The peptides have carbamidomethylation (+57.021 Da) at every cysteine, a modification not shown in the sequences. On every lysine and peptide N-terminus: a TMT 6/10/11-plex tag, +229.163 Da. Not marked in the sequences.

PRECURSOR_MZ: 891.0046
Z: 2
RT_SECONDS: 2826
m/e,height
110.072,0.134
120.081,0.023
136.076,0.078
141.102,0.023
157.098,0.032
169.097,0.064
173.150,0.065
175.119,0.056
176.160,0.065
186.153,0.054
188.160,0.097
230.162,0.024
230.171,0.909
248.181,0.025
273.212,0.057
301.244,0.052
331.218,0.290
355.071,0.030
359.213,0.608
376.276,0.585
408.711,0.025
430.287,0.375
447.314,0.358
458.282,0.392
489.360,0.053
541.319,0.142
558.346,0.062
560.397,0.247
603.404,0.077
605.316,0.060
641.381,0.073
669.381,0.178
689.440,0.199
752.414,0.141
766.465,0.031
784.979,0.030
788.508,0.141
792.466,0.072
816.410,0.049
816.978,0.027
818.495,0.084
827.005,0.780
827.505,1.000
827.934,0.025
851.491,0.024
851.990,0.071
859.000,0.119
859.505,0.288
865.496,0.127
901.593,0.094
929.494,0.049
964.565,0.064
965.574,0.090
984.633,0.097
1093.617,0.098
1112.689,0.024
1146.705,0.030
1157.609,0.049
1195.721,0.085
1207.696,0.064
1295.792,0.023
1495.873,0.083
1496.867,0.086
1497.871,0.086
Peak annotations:
376.276,y1
447.314,y2
560.397,y3
689.440,y4
788.508,y5
901.593,y6
359.213,b1
458.282,b2
605.316,b3
984.633,y7-64
1112.689,y8-64
541.319,b3-64
669.381,b4-64
816.410,b5-64
929.494,b6-64
1157.609,b8-64
331.218,a1
430.287,a2
859.000,prec-64^2+
230.171,tag ion
Peptide candidates:
- EVM(+15.99)QM(+15.99)LVELAK: very high, 99%
Modifications: oxidation on M3 and oxidation on M5
Chemical formula: C72[13C]8H139N15[15N]2O23S2
Precursor error: +3.7 ppm
Backbone bonds with an ion: 9 of 10
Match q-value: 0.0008
Observed mass: 1779.995 Da
Residues the ladder does not order: Q4-M5

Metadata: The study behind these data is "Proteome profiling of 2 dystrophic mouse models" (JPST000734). Species: Mus musculus. Sample conditions: strain: C57BL/6 background; material: tibialis anterior muscle; health: mixed: healthy and Duchenne muscular dystrophy models; time: 80 weeks of age; multiplexed genotypes: wild type, mdx, mdx52 (3 mice each); fraction: IEF fraction 61. Digestion of the proteins employed trypsin. Spectra were recorded on Q Exactive using HCD fragmentation.